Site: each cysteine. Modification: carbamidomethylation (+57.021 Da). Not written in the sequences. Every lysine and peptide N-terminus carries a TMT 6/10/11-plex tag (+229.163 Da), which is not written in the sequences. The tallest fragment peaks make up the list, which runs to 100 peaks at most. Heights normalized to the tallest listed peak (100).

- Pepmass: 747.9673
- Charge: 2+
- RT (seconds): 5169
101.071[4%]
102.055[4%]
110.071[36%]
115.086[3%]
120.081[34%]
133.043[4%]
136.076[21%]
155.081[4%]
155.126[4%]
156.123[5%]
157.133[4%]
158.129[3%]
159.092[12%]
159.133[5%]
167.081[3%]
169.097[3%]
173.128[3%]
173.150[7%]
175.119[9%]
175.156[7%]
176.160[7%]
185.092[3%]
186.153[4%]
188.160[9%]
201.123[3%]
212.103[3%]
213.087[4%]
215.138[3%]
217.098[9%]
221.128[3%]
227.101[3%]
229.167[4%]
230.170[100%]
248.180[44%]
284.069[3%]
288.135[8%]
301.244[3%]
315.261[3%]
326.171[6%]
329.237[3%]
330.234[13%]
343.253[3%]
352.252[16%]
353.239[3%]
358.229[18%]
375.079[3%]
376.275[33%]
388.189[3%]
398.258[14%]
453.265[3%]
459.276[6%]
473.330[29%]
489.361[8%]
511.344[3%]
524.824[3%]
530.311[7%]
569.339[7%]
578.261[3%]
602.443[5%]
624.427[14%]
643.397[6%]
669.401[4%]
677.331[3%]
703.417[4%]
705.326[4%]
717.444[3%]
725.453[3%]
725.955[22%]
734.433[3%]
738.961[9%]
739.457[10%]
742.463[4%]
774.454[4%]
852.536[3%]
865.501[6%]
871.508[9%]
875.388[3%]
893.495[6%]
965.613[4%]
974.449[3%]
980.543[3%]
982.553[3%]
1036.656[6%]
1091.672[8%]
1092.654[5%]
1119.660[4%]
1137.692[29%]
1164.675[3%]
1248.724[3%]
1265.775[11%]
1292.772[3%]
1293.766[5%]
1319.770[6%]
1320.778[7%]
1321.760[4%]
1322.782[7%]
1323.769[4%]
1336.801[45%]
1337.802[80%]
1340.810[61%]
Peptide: QTALVELLK, carrying a sodium ion in place of a proton (+21.982 Da) at an undetermined site
Posterior probability: 75%
Runners-up: anything else, probability 25%
Neutral mass: 1493.920 Da
Ions assigned: 101.071 [Imm-Q], 230.170 [cleaved tag], 330.234 [a(1)], 358.229 [b(1)], 376.275 [y(1)], 459.276 [b(2)], 489.361 [y(2)], 530.311 [b(3)], 602.443 [y(3)], 643.397 [b(4)], 738.961 [p-H2O++], 739.457 [p-NH3++], 742.463 [b(5)], 852.536 [y(5)], 893.495 [b(6)], 965.613 [y(6)], 1036.656 [y(7)], 1119.660 [b(8)]

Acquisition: The material is from Bos taurus. Sample conditions: material: serum; time: 12-24 h after calving; mixed groups: retained placenta and physiologic puerperium samples plus pooled internal standard. Protease used: trypsin. Acquired on Q Exactive.